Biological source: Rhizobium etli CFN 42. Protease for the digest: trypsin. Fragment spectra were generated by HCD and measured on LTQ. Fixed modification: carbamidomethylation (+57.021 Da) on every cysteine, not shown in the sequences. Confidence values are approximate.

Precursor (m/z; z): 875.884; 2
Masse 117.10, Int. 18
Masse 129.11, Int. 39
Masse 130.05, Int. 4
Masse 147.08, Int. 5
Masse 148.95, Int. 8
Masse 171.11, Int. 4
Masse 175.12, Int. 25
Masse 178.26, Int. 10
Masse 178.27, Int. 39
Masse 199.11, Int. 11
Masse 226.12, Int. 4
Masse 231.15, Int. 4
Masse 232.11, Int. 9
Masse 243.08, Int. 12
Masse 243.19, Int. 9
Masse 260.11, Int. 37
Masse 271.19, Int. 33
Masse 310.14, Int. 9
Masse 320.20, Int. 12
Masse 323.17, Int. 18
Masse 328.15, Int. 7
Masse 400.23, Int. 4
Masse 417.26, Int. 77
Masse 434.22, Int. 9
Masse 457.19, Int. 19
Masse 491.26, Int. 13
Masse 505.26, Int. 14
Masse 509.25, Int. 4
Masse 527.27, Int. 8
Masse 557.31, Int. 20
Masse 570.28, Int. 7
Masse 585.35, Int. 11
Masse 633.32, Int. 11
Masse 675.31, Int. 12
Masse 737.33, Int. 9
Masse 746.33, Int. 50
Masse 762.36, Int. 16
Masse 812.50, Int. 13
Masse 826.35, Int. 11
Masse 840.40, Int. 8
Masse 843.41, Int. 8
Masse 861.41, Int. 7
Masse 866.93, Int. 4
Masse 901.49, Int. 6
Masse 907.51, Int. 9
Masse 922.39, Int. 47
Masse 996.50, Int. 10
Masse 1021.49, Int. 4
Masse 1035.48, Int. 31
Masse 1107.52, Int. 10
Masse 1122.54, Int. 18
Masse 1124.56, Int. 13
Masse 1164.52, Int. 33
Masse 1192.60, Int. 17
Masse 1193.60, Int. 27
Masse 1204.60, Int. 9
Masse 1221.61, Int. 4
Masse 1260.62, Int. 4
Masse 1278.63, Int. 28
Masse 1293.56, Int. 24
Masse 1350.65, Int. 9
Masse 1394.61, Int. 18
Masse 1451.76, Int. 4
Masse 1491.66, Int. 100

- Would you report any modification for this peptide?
  No reportable modification.

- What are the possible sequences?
  VCPTEELCEQACVR
Match probability: 0.99
Also possible: n/a

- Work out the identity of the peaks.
  171.11,internal PT-CO
175.12,y1
199.11,internal PT
232.11,a2
260.11,b2
310.14,internal PTE-H2O
328.15,internal PTE
434.22,y3
457.19,internal PTEE
505.26,y4
570.28,internal PTEEL
633.32,y5
737.33,y12-H2O^2+
746.33,y12^2+
762.36,y6
826.35,y13^2+
922.39,y7
1035.48,y8
1164.52,y9
1293.56,y10
1394.61,y11
1491.66,y12

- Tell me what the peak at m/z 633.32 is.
  The peak at m/z 633.32 is assigned to y5, which represents the last 5 residues (QACVR), charge 1+.